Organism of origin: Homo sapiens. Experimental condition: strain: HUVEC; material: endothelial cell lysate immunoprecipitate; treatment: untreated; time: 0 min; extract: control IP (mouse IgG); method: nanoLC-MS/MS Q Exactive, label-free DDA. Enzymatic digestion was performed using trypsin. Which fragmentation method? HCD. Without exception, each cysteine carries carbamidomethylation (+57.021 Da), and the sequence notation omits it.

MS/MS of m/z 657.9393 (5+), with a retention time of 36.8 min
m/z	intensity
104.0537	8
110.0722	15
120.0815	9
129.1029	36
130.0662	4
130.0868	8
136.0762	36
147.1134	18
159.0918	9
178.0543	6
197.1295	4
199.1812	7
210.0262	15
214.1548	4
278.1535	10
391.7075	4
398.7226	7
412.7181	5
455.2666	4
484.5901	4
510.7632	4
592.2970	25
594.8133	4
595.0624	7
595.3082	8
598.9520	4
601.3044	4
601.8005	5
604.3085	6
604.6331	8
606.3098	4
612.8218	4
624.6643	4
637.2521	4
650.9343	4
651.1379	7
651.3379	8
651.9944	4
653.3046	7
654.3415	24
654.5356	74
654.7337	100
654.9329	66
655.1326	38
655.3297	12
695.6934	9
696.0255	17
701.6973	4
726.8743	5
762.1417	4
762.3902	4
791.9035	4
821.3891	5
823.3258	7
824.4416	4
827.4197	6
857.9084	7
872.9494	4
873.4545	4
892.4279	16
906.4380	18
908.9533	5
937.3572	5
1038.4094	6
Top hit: QLKDKADFCIIHYAGKVDYKADEWLMK
Posterior probability: 0.90
PTMs: only the fixed ones
Calculated monoisotopic mass: 3284.6362 Da
Share of listed intensity explained: 70%
Bonds covered: 10 of 26
Neutral mass: 3284.660 Da
Order not shown by the fragments: Q1-I11, G15-D18, D22-L25
Peak labels:
104.0537	8	imm M
110.0722	15	imm H
120.0815	9	imm F
129.1029	36	y1-H2O
130.0662	4	n/a
130.0868	8	y1-NH3
136.0762	36	imm Y
147.1134	18	y1
159.0918	9	imm W
178.0543	6	n/a
197.1295	4	n/a
199.1812	7	n/a
210.0262	15	n/a
214.1548	4	a2
278.1535	10	y2
391.7075	4	b7-NH3²⁺
398.7226	7	n/a
412.7181	5	n/a
455.2666	4	n/a
484.5901	4	n/a
510.7632	4	y8²⁺
592.2970	25	y9²⁺
594.8133	4	n/a
595.0624	7	n/a
595.3082	8	n/a
598.9520	4	n/a
601.3044	4	b10-H2O²⁺
601.8005	5	b10-NH3²⁺
604.3085	6	n/a
604.6331	8	n/a
606.3098	4	y15³⁺
612.8218	4	n/a
624.6643	4	n/a
637.2521	4	n/a
650.9343	4	n/a
651.1379	7	n/a
651.3379	8	n/a
651.9944	4	y16³⁺
653.3046	7	n/a
654.3415	24	precursor-H2O⁵⁺
654.5356	74	precursor-NH3⁵⁺
654.7337	100	precursor-NH3⁵⁺ isotope
654.9329	66	precursor-NH3⁵⁺ 2nd isotope
655.1326	38	precursor-NH3⁵⁺ 3rd isotope
655.3297	12	n/a
695.6934	9	n/a
696.0255	17	n/a
701.6973	4	b18³⁺
726.8743	5	b12-NH3²⁺
762.1417	4	n/a
762.3902	4	n/a
791.9035	4	y13²⁺
821.3891	5	y6
823.3258	7	n/a
824.4416	4	n/a
827.4197	6	y14²⁺
857.9084	7	n/a
872.9494	4	n/a
873.4545	4	n/a
892.4279	16	y7
906.4380	18	n/a
908.9533	5	y15²⁺
937.3572	5	n/a
1038.4094	6	n/a